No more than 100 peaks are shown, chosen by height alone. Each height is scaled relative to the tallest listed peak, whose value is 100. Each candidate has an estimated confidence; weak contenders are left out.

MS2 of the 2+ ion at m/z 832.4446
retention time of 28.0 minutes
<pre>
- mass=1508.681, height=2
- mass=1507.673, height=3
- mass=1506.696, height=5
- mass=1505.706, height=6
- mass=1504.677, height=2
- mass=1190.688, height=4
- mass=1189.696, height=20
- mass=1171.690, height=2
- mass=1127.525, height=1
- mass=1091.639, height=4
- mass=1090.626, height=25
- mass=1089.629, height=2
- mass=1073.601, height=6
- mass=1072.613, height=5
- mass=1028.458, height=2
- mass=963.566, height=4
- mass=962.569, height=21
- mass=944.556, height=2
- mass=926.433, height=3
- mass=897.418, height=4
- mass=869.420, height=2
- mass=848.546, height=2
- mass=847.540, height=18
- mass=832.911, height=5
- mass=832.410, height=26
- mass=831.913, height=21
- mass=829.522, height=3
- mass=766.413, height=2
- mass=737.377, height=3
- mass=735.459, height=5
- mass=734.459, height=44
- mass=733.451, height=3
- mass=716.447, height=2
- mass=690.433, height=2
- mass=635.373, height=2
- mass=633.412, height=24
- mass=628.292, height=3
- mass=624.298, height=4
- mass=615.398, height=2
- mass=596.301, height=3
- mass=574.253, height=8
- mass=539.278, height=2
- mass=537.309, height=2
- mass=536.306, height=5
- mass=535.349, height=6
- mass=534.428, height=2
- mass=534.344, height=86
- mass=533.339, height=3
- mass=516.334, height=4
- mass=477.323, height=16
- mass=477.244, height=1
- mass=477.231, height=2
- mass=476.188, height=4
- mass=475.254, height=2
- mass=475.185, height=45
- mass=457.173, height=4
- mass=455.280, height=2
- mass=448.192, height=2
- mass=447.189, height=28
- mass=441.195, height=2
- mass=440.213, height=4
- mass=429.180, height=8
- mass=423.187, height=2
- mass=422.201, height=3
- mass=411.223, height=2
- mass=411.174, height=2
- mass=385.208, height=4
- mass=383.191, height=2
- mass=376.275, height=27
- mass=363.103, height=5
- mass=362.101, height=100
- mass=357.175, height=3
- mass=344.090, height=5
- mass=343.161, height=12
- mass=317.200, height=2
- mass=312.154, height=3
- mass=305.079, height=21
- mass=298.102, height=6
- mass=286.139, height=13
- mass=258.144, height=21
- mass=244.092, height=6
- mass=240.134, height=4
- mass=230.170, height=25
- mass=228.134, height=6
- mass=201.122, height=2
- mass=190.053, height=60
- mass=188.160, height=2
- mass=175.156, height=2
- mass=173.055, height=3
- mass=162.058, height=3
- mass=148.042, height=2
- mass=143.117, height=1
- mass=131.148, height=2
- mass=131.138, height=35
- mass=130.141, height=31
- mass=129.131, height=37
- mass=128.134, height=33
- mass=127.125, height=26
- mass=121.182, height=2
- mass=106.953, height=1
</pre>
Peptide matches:
1. (+42.01)-M(+15.99)DGIVQDITVGTK(+229.16) (99%)
Modifications: acetylation on the N-terminus, oxidation on M1 and a TMT 6/10/11-plex tag on K13
Elemental formula: C68[13C]4H123N16[15N]O25S
Precursor mass error: +2.7 ppm
Matched intensity: 84%
Bonds covered: 12 of 12
Observed mass: 1662.875 Da
Peaks accounted for: tag reporter (127.13), tag reporter (128.13), tag reporter (129.13), tag reporter (130.14), tag reporter (131.14), tag reporter (131.15), a1 (162.06), internal DG (173.06), b1 (190.05), internal TV (201.12), internal VQ (228.13), tag ion (230.17), internal TVG-H2O (240.13), internal QD (244.09), internal TVG (258.14), internal DGI (286.14), b3-CH4SO (298.10), b2 (305.08), internal VQD (343.16), b3-H2O (344.09), internal QDI (357.18), b3 (362.10), b3 isotope (363.10), y1 (376.28), internal DGIV (385.21), a4 (447.19), a4 isotope (448.19), b4-H2O (457.17), b4 (475.19), b4 isotope (476.19), y2 (477.32), y3-H2O (516.33), y3 (534.34), y3 isotope (535.35), b5 (574.25), y4-H2O (615.40), y4 (633.41), y5-H2O (716.45), y5 (734.46), y5 isotope (735.46), y6 (847.54), y6 isotope (848.55), y7-H2O (944.56), y7 (962.57), y7 isotope (963.57), y8-H2O (1072.61), y8-NH3 (1073.60), y8 (1090.63), y8 isotope (1091.64), y9-H2O (1171.69), y9 (1189.70)

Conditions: Sample origin: Gallus gallus. The sample: strain: specific-pathogen-free chicken; material: bursa of Fabricius; fraction: 8. Proteolysis: trypsin. Data were collected with HCD fragmentation on Q Exactive Plus.